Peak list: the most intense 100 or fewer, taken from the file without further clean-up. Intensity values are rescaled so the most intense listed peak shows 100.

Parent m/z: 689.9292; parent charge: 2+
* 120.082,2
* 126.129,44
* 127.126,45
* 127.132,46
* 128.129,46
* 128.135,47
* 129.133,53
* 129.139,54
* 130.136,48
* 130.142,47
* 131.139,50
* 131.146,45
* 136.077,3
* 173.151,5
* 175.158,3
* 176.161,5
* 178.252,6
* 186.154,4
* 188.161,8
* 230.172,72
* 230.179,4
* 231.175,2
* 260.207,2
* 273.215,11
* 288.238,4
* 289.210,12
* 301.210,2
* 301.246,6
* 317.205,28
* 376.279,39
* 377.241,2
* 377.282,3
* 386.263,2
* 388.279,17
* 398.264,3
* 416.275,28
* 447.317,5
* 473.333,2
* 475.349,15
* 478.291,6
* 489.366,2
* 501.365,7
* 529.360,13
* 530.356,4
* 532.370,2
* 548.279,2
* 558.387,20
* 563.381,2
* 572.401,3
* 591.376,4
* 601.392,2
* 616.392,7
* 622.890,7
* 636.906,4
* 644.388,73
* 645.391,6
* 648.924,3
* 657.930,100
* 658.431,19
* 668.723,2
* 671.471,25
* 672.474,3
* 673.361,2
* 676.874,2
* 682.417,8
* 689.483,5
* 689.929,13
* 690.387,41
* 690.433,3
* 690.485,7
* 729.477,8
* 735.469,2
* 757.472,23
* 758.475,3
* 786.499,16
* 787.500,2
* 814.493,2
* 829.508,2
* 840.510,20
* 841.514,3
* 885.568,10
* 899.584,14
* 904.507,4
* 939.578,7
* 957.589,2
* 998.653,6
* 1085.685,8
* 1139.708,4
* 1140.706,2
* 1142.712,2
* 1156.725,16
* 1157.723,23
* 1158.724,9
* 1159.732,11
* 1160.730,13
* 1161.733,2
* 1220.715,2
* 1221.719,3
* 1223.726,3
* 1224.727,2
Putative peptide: [TMT6plex]-SVIDLM[Oxidation]VK[TMT6plex]
Confidence: 0.99
Modified residues: a TMT 6/10/11-plex tag on the N-terminus, oxidation on M6 and a TMT 6/10/11-plex tag on K8 | Calculated mass: 1377.8307 Da | Precursor error: +9.5 ppm | Intensity explained: 79% | Cleavages seen: 7 of 7 | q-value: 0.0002 | Protein: [Ribosomal protein bS18]-alanine N-acetyltransferase (Dhaf_1392, B8G2D0) | Neutral mass: 1377.844 Da | Residues the ladder does not order: none
Labelled peaks:
- 657.930: precursor-CH4SO++
- 644.388: b4+
- 230.172: cleaved tag
- 129.139: reporter
- 129.133: reporter
- 131.139: reporter
- 130.136: reporter
- 128.135: reporter
- 130.142: reporter
- 127.132: reporter
- 128.129: reporter
- 127.126: reporter
- 131.146: reporter
- 126.129: reporter
- 376.279: y1+
- 317.205: b1+
- 416.275: b2+
- 671.471: y4-CH4SO+
- 757.472: b5+
- 558.387: y3-CH4SO+
- 840.510: b6-CH4SO+
- 658.431: precursor-CH4SO++ isotope
- 388.279: a2+
- 786.499: y5-CH4SO+
- 475.349: y2+
- 899.584: y6-CH4SO+
- 689.929: precursor++
- 529.360: b3+
- 289.210: a1+
- 729.477: a5+
- 501.365: a3+
- 939.578: b7-CH4SO+
- 616.392: a4+
- 645.391: b4+ isotope
- 998.653: y7-CH4SO+
- 904.507: b6+
- 672.474: y4-CH4SO+ isotope
- 398.264: b2-H2O+
- 841.514: b6-CH4SO+ isotope
- 758.475: b5+ isotope
- 377.282: y1+ isotope
- 690.433: precursor++ isotope
- 231.175: cleaved tag isotope
- 787.500: y5-CH4SO+ isotope
- 735.469: y4+

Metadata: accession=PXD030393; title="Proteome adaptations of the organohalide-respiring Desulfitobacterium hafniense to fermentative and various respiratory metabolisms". The sample material stems from Desulfitobacterium hafniense DCB-2. Conditions of this sample: strain: DCB-2; material: cells; extract: OFF-Gel peptide fraction; fraction: 07. Protein digestion was performed with trypsin. MS instrument: Orbitrap Fusion Lumos | fragmentation: HCD.